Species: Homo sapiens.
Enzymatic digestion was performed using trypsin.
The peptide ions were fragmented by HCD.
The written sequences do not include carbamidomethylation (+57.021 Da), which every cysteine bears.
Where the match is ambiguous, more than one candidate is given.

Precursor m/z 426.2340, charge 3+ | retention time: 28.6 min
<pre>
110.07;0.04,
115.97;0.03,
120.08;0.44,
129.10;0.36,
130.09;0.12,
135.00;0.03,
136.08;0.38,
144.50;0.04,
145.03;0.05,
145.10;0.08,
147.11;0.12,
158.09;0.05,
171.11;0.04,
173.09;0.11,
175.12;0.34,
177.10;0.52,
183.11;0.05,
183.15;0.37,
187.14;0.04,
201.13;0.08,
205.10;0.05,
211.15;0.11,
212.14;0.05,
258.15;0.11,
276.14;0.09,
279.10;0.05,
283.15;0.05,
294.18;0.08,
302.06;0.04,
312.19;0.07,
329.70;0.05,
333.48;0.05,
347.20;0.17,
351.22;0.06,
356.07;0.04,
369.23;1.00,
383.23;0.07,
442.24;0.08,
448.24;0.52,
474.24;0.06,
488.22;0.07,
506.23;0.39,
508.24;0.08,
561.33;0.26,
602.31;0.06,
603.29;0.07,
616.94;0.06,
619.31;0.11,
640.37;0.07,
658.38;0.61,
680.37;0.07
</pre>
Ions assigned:
- y1, 147.11
- y3, 347.20
- y4, 448.24
- y5, 561.33
- y6, 658.38
- y6^2+, 329.70
- b2, 276.14
- b4, 506.23
- b5, 619.31
- y1-H2O, 129.10
- y1-NH3, 130.09
- y2-H2O, 258.15
- y6-H2O, 640.37
- b2-CH4SO, 212.14
- b4-H2O, 488.22
- int. TIP-H2O, 294.18
- int. TIP, 312.19
- int. PLTA, 383.23
Proposed peptide: M(ox)KETIPLTAEK
Estimated probability: 99%
Molecular formula: C55H97N13O19S | Monoisotopic mass: 1275.6744 Da | Share of listed intensity explained: 42% | Cleavages seen: 7 of 10 | Species: Homo sapiens | Stretches of unproven order: M1-K2, E3-T4, A9-E10